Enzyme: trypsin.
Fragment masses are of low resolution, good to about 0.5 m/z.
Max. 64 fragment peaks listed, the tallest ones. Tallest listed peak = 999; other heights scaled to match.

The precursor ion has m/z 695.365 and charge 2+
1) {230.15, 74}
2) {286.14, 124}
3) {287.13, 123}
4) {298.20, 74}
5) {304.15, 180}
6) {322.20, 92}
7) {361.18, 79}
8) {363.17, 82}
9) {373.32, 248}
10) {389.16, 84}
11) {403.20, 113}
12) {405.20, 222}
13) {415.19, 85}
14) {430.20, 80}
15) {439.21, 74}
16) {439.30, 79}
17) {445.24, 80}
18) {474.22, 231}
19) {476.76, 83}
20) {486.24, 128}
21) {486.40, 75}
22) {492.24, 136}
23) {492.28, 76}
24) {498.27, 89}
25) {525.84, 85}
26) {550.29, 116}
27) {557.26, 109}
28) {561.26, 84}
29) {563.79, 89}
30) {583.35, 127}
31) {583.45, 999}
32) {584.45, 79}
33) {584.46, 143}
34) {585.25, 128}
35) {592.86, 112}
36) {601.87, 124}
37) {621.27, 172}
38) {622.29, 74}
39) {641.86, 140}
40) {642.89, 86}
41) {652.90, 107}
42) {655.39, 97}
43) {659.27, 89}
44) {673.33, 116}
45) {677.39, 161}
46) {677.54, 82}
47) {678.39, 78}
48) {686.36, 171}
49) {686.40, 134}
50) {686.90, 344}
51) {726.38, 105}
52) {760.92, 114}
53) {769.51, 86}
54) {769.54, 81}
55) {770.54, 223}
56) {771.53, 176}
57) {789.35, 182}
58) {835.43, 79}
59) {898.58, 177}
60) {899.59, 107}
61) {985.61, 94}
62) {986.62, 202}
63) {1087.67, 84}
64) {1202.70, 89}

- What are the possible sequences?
  STDTSEWPLLLK
Match confidence: very strong

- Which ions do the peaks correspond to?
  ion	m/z
b3-18	286.14
b3	304.15
y3	373.32
b4	405.20
b5-18	474.22
y4	486.40
b5	492.24
y5	583.45
y5 isotope	584.45
b6	621.27
b6 isotope	622.29
p-18^2	686.36
y6	769.51
b7-18	789.35
y7	898.58
y7 isotope	899.59
y8	985.61